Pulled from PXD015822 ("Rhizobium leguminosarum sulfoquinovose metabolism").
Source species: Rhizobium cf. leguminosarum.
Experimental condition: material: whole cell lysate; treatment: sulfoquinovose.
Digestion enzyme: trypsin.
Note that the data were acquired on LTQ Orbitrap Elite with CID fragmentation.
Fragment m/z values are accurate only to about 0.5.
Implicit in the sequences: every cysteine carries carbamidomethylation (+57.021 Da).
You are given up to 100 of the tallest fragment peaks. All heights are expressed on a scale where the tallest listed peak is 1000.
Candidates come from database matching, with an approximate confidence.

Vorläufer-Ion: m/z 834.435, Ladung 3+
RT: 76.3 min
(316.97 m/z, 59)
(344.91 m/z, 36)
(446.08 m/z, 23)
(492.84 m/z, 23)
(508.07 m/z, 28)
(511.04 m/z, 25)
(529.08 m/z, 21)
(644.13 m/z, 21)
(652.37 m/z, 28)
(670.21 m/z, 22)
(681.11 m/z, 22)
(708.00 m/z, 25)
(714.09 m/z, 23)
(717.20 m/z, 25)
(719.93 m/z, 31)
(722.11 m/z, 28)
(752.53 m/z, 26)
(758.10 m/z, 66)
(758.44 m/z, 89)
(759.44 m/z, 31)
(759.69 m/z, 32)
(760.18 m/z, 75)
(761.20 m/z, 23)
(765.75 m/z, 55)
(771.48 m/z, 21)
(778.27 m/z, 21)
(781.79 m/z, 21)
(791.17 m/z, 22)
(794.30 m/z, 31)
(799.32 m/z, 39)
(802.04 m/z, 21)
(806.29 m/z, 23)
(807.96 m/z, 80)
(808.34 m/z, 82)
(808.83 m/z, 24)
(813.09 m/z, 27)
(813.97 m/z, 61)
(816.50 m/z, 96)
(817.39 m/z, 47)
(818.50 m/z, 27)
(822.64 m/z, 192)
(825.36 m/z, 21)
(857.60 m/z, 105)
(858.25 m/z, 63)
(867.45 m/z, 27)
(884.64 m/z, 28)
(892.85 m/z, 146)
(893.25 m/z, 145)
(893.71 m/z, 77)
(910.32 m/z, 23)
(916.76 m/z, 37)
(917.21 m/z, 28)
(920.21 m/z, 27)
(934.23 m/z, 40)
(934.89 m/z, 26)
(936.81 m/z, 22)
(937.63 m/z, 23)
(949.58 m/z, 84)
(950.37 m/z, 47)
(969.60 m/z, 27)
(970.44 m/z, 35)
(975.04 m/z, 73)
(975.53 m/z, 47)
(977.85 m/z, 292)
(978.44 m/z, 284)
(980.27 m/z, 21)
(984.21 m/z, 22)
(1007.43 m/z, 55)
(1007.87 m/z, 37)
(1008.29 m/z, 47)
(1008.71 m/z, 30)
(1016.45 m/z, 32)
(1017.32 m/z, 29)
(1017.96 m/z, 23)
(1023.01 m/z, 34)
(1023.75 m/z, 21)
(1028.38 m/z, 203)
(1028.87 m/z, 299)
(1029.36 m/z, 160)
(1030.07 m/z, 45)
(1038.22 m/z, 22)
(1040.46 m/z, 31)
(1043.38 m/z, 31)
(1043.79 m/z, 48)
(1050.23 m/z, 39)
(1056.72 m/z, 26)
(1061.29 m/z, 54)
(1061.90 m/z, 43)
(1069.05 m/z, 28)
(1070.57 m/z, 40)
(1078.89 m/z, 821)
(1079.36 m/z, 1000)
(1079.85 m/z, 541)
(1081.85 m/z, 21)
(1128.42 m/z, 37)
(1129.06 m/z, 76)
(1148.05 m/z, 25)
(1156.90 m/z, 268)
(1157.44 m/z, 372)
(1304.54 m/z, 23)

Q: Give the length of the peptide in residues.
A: It has 26 residues.

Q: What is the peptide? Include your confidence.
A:
#1 STGVTTGLAVVIVGDDPASHAYVGSK, firm

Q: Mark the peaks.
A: y10+ (1016.45), y15++ (758.44), y16++ (808.34), y17++ (857.60), y18++ (892.85), y19++ (949.58), y20++ (977.85), y21++ (1028.87), y22++ (1079.36), y24++ (1157.44)